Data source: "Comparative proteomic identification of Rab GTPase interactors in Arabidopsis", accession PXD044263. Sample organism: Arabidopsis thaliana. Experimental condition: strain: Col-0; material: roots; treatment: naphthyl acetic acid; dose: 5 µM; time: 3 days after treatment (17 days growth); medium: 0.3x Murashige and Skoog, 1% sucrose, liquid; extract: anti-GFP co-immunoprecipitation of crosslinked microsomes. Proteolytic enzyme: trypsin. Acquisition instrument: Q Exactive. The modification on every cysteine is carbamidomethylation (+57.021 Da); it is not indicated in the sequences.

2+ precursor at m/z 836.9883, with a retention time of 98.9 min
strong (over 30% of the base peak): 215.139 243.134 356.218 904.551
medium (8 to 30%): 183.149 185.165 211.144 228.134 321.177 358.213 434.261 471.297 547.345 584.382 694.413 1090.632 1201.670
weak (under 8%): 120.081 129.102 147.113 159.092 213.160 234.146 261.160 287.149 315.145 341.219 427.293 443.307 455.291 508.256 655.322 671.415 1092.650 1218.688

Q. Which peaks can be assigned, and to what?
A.
y1 +K	147.113
y2 +S	234.146
y3 +S	321.177
y4 +L	434.261
y5 +L	547.345
y6 +F	694.413
y8 +PL	904.551
y9 +W	1090.632
y10 +Q	1218.688
b2 +LE	243.134
b3 +L	356.218
b4 +V	455.291
y1-H2O	129.102
y10-NH3	1201.670
a2	215.139
a4	427.293
PL-CO internal	183.149
LV-CO internal	185.165
PL internal	211.144
LV internal	213.160
VQ internal	228.134
LF internal	261.160
QW-CO internal	287.149
QW internal	315.145
LVQ internal	341.219
PLF internal	358.213
PLFL internal	471.297
PLFLL internal	584.382
PLFLLS internal	671.415
immonium F	120.081
immonium W	159.092

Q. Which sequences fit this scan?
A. LELVQWPLFLLSSK [99%]

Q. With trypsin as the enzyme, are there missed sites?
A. Count: 0.

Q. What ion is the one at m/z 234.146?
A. Identity of m/z 234.146: y2 - the last 2 residues (SK), charge 1+.

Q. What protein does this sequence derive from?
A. Callose synthase 9 (CALS9, Q9SFU6), residues 834 to 847 (shared; other genes: 2).

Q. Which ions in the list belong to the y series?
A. y1, y2, y3, y4, y5, y6, y8, y9 and y10.